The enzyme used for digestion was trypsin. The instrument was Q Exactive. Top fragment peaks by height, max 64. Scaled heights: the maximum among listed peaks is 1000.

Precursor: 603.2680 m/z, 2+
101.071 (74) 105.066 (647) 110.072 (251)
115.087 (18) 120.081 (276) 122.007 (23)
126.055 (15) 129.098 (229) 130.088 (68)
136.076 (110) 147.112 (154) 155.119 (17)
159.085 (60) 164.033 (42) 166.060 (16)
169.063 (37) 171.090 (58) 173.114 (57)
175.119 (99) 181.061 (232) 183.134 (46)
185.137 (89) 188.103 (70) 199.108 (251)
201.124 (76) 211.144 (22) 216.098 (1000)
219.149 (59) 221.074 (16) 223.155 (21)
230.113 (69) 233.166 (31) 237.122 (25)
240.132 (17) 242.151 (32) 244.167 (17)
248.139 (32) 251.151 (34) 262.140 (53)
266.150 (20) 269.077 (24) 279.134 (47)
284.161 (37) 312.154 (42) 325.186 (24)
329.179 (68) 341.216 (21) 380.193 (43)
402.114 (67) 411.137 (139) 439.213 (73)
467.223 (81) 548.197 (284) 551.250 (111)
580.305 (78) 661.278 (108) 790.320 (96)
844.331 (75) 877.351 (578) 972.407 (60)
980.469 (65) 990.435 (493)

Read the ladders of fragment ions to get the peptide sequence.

The precursor's neutral mass is 1204.521 Da, given m/z 603.2680 and charge 2+.

y series, read from the C-terminus, beginning at water plus a proton (19.018):
y1 147.112: +128.094 = K
y2 262.140: +115.028 = D
y3 411.137: +148.997 = C(+45.99)
y4 548.197: +137.060 = H
y5 661.278: +113.081 = L/I
y6 790.320: +129.042 = E
y7 877.351: +87.031 = S
y8 990.435: +113.084 = L/I
What is left from the last y ion to MH+: 215.09 = a gap, perhaps N + T, or Q + S

b series, N-terminal residue first, counted from a proton (1.007):
b2 216.098: +215.091 = a gap, perhaps N + T, or Q + S
b3 329.179: +113.081 = L/I

Reading, N- to C-terminus: <gap 215.091>LSELHC(mmts)DK (unresolved stretches are given as masses). Each L may be isoleucine.

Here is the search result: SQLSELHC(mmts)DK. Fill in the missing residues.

SQ accounts for the 215.091 gap (calc. 215.091).
Whole peptide: calculated 1204.522 Da, measured 1204.521.

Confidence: 99%
Explained peaks: 216.098 (b2), 877.351 (y7), 990.435 (y8), 548.197 (y4), 110.072 (imm H), 147.112 (y1), 411.137 (y3), 661.278 (y5), 790.320 (y6), 467.223 (internal SELH), 201.124 (internal LS), 101.071 (imm Q), 188.103 (a2), 130.088 (y1-NH3), 329.179 (b3), 262.140 (y2), 380.193 (internal ELH), 312.154 (b3-NH3), 251.151 (internal LH), 242.151 (internal QL), 223.155 (internal LH-CO)